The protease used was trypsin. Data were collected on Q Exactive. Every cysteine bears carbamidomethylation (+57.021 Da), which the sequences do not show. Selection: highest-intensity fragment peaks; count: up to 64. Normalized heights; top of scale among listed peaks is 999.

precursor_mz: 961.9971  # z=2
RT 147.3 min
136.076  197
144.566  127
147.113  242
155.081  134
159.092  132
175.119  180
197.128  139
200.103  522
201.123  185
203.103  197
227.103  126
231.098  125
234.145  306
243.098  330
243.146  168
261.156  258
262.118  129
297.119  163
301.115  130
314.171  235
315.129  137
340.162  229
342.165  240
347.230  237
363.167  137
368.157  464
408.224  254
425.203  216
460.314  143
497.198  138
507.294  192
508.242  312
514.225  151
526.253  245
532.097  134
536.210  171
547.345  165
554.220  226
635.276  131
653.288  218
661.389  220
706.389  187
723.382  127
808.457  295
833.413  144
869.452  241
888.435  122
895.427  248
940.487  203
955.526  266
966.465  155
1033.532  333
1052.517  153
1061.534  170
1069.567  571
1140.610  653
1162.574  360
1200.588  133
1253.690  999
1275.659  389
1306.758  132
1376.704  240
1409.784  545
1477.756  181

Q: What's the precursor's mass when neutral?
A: Evaluating 2 × (m/z − 1.00728) gives 1921.980 Da.

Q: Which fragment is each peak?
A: 147.113 = y1 +K; 234.145 = y2 +S; 347.230 = y3 +L; 460.314 = y4 +L; 547.345 = y5 +S; 661.389 = y6 +N; 808.457 = y7 +F; 955.526 = y8 +F; 1069.567 = y9 +N; 1140.610 = y10 +A; 1253.690 = y11 +L; 1409.784 = y13 +GV; 200.103 = b3 +AGA; 514.225 = b6 +ANE; 368.157 = b5-NH3; 497.198 = b6-NH3; 554.220 = b7-NH3; 653.288 = b8-NH3; 201.123 = internal SL; 262.118 = internal NF; 297.119 = internal ANE-H2O; 301.115 = internal NEG; 315.129 = internal ANE

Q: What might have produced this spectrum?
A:
- AGAANEGVLANFFNSLLSK, 90%